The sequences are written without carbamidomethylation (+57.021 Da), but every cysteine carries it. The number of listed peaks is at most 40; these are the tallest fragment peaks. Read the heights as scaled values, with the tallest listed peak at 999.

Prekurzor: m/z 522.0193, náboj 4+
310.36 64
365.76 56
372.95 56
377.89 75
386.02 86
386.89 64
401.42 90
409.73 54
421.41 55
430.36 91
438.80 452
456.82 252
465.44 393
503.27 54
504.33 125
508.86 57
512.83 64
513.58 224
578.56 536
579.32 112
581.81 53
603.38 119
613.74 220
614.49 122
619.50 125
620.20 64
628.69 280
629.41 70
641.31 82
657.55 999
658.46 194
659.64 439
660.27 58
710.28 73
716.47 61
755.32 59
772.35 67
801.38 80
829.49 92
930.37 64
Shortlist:
- DNLNDSISAILQASQDKPR - 0.99
PTMs: none
Elemental formula: C86H145N27O33
Theoretical neutral mass: 2084.0498 Da
Precursor mass error: -0.8 ppm
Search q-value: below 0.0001
Explained peaks:
365.76,y6++
801.38,y7
401.42,y7++
578.56,y10++
386.02,y10+++
613.74,y11++
409.73,y11+++
438.80,y12+++
581.81,y16+++
619.50,y17+++
772.35,b7
430.36,b8++
930.37,b9
641.31,b6-H2O
755.32,b7-NH3
456.82,b9-H2O++
465.44,y8++ or b9++
657.55,y12++ or y18+++

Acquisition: The sample analysed here came from Magallana gigas. Sample details: material: gill mitochondria; extract: phosphoprotein-enriched mitochondrial proteins. The proteins were cleaved with trypsin. Note that fragmentation was by CID. Fragment masses are of low resolution, good to about 0.5 m/z.